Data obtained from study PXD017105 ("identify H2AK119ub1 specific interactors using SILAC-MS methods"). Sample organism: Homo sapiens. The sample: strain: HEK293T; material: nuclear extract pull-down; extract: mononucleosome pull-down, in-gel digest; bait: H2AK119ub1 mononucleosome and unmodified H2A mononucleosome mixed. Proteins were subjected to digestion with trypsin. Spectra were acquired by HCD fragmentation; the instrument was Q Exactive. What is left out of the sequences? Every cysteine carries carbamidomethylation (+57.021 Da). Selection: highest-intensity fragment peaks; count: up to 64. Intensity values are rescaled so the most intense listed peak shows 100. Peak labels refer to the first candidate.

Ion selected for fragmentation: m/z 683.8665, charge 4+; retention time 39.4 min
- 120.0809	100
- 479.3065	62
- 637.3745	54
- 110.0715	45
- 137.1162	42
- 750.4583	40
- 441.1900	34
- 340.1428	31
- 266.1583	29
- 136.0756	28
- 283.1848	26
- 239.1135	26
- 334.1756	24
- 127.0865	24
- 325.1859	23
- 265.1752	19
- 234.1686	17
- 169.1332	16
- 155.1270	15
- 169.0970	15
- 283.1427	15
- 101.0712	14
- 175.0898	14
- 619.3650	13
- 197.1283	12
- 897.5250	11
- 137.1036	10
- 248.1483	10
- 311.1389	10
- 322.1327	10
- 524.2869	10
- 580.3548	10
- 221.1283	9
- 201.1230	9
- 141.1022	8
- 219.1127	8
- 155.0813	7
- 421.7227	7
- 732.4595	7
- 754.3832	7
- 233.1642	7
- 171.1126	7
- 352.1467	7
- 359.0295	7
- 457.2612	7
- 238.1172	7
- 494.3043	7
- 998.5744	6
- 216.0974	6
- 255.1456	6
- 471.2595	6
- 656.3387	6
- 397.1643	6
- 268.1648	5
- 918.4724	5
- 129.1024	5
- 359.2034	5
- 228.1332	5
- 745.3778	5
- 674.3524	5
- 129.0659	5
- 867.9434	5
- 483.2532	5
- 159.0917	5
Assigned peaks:
  101.0712 imm. Q
  110.0715 imm. H
  120.0809 imm. F
  137.1162 y1-H2O
  141.1022 internal PA-CO
  155.1270 y1
  169.0970 internal PA
  169.1332 internal PV-CO
  171.1126 internal AV
  175.0898 a2
  197.1283 internal PV
  216.0974 internal NT
  228.1332 internal IN
  234.1686 internal PK(+8)
  239.1135 internal HT
  265.1752 y2-H2O
  266.1583 y2-NH3
  268.1648 internal PAV
  283.1848 y2
  322.1327 b3-H2O
  325.1859 internal PVQ
  340.1428 b3
  421.7227 b8²⁺
  441.1900 b4
  471.2595 b9²⁺
  479.3065 y4
  580.3548 y5
  619.3650 y6-H2O
  637.3745 y6
  656.3387 b6-H2O
  674.3524 b6
  745.3778 b14-H2O²⁺
  750.4583 y7
  754.3832 b14²⁺
  867.9434 b16²⁺
  897.5250 y8
  918.4724 b17²⁺
  998.5744 y9
Plausible peptides: {"AMHTPK(+8)PAVGEEK(+8)DINTFLGTPVQK(+8)": "secure"}
Formula: C102[13C]18H194N26[15N]6O37S
Bond coverage: 14 of 24
Protein's organism: Homo sapiens
Neutral mass: 2731.437 Da
Residues whose order the peaks leave open: A1-H3, P5-K6, P7-A8, G10-D14, I15-N16, P22-V23